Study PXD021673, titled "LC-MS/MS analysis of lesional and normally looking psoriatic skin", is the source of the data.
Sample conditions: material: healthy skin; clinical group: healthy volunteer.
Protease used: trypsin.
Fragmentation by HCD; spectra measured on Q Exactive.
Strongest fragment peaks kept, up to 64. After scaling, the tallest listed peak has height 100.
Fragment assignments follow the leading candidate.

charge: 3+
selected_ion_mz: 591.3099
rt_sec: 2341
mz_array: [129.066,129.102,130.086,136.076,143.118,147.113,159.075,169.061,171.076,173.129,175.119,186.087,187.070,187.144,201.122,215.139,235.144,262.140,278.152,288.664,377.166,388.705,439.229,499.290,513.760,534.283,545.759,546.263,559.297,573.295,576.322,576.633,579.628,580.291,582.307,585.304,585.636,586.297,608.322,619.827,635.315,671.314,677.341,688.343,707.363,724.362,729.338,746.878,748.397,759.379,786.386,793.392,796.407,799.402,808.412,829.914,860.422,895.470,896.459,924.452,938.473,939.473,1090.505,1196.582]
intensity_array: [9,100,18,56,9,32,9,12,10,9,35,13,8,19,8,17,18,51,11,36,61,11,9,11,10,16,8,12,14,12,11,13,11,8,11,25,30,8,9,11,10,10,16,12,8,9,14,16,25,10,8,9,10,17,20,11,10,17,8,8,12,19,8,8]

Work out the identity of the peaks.
Y immonium 136.076 | int GT 159.075 | y(1) 175.119 | int TL-CO 187.144 | b(3)-H2O²⁺ 201.122 | int TL 215.139 | a(2) 235.144 | y(5)²⁺ 288.664 | y(7)²⁺ 388.705 | y(8)²⁺ 439.229 | b(9)²⁺ 534.283 | y(5)-NH3 559.297 | y(5) 576.322 | p-H2O³⁺ 585.304 | p-NH3³⁺ 585.636 | y(11)²⁺ 619.827 | b(5) 635.315 | y(12)²⁺ 677.341 | y(6)-NH3 688.343 | y(13)-NH3²⁺ 746.878 | b(6) 748.397 | y(7)-NH3 759.379 | y(14)-NH3²⁺ 796.407 | b(14)²⁺ 799.402 | y(8)-NH3 860.422 | b(7) 895.470

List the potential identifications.
YVRDTLFTAESGTRR
Match confidence: secure
Close rivals: -